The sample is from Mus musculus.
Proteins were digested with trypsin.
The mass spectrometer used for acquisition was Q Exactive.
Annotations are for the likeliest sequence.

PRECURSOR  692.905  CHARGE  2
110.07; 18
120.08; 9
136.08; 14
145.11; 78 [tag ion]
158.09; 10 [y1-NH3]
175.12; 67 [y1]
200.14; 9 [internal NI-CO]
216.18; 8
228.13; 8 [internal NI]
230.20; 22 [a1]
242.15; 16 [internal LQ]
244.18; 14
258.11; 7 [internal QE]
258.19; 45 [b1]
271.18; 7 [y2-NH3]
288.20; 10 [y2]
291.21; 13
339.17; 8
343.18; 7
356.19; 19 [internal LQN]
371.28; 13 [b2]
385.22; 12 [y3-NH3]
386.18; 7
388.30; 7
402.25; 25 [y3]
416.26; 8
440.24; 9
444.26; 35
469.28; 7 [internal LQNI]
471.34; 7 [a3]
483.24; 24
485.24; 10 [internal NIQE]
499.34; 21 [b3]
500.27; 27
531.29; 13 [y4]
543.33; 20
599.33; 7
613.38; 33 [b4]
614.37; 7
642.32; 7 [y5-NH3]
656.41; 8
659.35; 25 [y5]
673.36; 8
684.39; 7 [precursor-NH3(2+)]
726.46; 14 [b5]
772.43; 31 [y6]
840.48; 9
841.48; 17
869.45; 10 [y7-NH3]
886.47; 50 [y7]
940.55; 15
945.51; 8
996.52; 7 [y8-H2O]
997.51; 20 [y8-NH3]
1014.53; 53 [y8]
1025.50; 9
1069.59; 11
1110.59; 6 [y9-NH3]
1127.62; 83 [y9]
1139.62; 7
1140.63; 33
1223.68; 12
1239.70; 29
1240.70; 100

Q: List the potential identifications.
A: [+144.1021]-LLQNIQENIR - 99%

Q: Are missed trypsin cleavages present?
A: Zero missed sites.

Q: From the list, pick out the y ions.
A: y1, y2, y3, y4, y5, y6, y7, y8 and y9.